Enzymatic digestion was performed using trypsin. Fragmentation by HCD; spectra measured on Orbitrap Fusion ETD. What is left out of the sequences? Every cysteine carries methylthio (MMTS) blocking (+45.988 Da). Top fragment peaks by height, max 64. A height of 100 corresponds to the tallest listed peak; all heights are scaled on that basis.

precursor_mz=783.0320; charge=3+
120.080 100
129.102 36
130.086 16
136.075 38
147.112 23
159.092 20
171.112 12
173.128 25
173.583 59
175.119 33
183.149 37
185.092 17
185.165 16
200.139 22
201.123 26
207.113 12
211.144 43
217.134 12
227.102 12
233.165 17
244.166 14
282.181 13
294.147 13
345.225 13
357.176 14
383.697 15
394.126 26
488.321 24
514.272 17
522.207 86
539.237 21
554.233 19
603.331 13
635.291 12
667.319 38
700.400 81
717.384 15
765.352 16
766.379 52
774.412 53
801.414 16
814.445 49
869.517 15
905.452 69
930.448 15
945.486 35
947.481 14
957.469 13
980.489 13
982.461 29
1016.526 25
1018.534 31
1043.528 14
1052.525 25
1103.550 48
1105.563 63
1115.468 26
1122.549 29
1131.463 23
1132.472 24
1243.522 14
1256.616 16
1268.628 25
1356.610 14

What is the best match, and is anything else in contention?
SHSNQLVTDCISAMNPDTVLR (prob. 99%)

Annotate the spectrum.
175.119 (y1), 383.697 (b7^2), 488.321 (y4), 554.233 (b5), 667.319 (b6), 700.400 (y6), 766.379 (b7), 814.445 (y7), 945.486 (y8), 982.461 (b9), 1016.526 (y9), 1103.550 (y10), 1131.463 (b10), 1132.472 (b10 M+1)

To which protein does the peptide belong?
3'(2'),5'-bisphosphate nucleotidase 1 (Bpnt1, Q9Z0S1), residues 197 to 217.

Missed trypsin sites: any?
No missed sites.